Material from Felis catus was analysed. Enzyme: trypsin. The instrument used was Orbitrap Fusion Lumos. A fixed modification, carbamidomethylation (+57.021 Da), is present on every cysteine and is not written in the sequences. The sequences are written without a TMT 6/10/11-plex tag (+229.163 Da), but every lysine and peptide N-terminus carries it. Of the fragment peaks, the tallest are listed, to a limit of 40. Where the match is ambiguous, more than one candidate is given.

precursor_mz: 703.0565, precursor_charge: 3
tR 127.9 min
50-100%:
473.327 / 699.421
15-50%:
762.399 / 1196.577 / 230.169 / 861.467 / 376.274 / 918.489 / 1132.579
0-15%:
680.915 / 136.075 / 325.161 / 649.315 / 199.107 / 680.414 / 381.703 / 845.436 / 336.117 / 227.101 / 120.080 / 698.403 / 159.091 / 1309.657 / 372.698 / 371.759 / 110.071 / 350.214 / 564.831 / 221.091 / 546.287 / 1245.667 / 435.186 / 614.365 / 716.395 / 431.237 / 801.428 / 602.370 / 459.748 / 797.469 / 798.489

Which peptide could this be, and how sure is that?
GM[Oxidation]NTLVGYDLVPEPK - 99%

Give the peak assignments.
y1	376.274
y2	473.327
y3	602.370
y4	699.421
y4²⁺	350.214
y5	798.489
b4	649.315
b5	762.399
b6	861.467
b7	918.489
b9	1196.577
b10	1309.657
b5-CH4SO	698.403
b6-CH4SO	797.469
b9-CH4SO	1132.579
b10-CH4SO	1245.667
int. PE-CO	199.107
int. GY	221.091
int. PE	227.101
int. GYD	336.117
int. VGYD	435.186
imm(Y)	136.075
intact tag	230.169

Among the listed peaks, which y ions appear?
y1, y2, y3, y4 and y5.